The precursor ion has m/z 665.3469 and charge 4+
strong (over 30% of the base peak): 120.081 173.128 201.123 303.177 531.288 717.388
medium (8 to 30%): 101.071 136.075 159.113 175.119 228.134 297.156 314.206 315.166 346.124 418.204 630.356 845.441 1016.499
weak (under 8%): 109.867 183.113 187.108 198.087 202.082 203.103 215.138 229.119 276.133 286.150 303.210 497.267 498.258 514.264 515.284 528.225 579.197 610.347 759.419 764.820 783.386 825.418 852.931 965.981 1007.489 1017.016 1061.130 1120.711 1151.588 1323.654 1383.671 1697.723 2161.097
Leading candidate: SILNSITEDVLSHVGTFQSVLDQR
Chance of being right: 90%
Modified residues: none; Theoretical neutral mass: 2657.3661 Da; Matched intensity: 88%; Bond coverage: 10 of 23; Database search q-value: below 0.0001
Explained peaks: 101.071 -> imm Q; 120.081 -> imm F; 159.113 -> internal-SV-CO; 173.128 -> a2; 175.119 -> y1; 183.113 -> b2-H2O; 187.108 -> internal-SV; 201.123 -> b2; 202.082 -> internal-NS; 215.138 -> internal-IT; 228.134 -> internal-LN; 229.119 -> internal-LD; 276.133 -> internal-FQ; 286.150 -> y2-NH3; 297.156 -> internal-LNS-H2O; 303.177 -> y2; 314.206 -> b3; 315.166 -> internal-LNS; 346.124 -> internal-TED; 418.204 -> y3; 497.267 -> b5-H2O; 498.258 -> b5-NH3; 514.264 -> y4-NH3; 515.284 -> b5; 531.288 -> y4; 630.356 -> y5; 717.388 -> y6; 825.418 -> b16-NH3++; 845.441 -> y7; 1007.489 -> y18-NH3++

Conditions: Sample origin: Mus musculus. The sample: strain: E14 embryonic stem cells; material: nuclear extract; genotype: endogenous N-terminal FLAG-HA-tagged Kat6b; treatment: FLAG affinity purification, bait KAT6B; extract: anti-FLAG pull-down eluate, in-gel trypsin digest. The digestion used trypsin. Spectra were acquired by HCD fragmentation; the instrument was Orbitrap Fusion Lumos.